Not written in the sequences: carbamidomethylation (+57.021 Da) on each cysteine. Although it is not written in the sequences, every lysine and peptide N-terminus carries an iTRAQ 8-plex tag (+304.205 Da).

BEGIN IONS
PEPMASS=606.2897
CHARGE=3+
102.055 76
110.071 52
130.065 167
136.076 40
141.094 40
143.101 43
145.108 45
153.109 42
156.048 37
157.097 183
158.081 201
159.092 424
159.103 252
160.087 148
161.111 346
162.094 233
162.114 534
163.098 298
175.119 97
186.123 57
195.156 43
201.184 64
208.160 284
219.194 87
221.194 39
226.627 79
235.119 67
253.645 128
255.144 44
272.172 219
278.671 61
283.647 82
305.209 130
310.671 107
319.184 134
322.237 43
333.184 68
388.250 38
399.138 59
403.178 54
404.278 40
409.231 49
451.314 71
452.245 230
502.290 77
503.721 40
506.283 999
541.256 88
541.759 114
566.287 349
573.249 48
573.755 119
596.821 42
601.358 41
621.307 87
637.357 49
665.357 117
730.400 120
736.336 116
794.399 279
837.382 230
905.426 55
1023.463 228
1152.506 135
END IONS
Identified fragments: 175.119: y1 | 272.172: y2 | 409.231: y3 | 506.283: y4 | 253.645: y4^2 | 621.307: y5 | 736.336: y6 | 837.382: y7 | 1023.463: y8 | 1152.506: y9 | 452.245: b1 | 566.287: b2 | 665.357: b3 | 794.399: b4 | 255.144: y2-NH3 | 503.721: y8-NH3^2 | 502.290: b2-CH4SO | 601.358: b3-CH4SO | 730.400: b4-CH4SO | 637.357: a3 | 235.119: int. PH | 102.055: Imm-E | 110.071: Imm-H | 159.092: Imm-W
Suggested sequence: M(ox)NVEWTDDPHPR [99%]
Molecular formula: C71[13C]7H117N22[15N]O25S
Explained intensity: 48%
Bonds covered: 11 of 11
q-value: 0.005
Source protein: Multifunctional fusion protein (rbcS, Q9TK51)
Taxon: Phaeodactylum tricornutum
Order taken from the database: none

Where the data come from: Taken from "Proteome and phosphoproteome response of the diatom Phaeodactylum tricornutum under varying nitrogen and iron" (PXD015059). Organism(s): Phaeodactylum tricornutum. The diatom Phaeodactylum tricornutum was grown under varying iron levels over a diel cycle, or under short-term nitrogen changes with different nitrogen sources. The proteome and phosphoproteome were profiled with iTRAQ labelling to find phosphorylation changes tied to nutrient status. Digested with trypsin. MS instrument: LTQ Orbitrap Velos.